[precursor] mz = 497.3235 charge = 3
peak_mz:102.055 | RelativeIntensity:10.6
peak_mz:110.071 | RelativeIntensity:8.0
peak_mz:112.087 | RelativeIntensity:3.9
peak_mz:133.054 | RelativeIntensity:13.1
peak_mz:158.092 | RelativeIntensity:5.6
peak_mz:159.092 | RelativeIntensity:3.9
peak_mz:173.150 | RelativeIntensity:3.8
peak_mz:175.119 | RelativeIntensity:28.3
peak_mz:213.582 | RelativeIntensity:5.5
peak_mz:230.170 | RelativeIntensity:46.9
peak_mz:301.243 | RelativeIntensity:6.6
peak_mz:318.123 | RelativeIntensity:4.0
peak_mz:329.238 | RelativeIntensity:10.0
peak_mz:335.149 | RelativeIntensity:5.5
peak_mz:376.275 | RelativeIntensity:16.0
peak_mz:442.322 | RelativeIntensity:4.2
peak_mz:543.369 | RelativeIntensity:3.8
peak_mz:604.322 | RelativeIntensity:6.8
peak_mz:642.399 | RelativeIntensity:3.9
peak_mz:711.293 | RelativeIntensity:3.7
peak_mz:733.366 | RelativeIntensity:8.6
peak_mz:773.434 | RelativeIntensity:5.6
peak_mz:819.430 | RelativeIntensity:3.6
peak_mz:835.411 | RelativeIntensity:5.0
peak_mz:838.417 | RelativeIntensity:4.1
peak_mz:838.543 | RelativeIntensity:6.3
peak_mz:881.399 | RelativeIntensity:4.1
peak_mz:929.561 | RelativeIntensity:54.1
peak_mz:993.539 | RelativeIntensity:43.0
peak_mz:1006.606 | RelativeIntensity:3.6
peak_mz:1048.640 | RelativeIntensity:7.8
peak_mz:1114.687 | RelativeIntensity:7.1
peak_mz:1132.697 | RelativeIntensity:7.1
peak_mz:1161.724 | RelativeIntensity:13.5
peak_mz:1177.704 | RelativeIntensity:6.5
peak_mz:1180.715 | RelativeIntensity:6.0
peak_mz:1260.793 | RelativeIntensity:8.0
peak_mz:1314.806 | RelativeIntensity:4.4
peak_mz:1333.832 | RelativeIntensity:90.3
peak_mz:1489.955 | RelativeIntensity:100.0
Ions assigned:
102.055 E immonium
230.170 cleaved tag
301.243 a1+
329.238 b1+
376.275 y1+
442.322 b2+
642.399 b4+
1048.640 y5+
1114.687 b6+
1161.724 y6+
1489.955 p+
Top candidate: (tmt)-VIAEK(tmt)DK(tmt)
Match probability: 75%
Other contenders: (tmt)-VIDEAK(tmt)K(tmt) (10%)
The fragments do not clearly separate these candidates.

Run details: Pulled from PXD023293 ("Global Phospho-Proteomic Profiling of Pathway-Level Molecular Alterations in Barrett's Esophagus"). Sample origin: Homo sapiens. Sample details: material: esophageal biopsy; multiplexed: Barrett's esophagus, paired adjacent normal and non-Barrett's control biopsies. Protease for the digest: trypsin. Acquired on Q Exactive HF-X. Processing: isotope clusters collapsed and converted to charge 1; other peaks left as measured.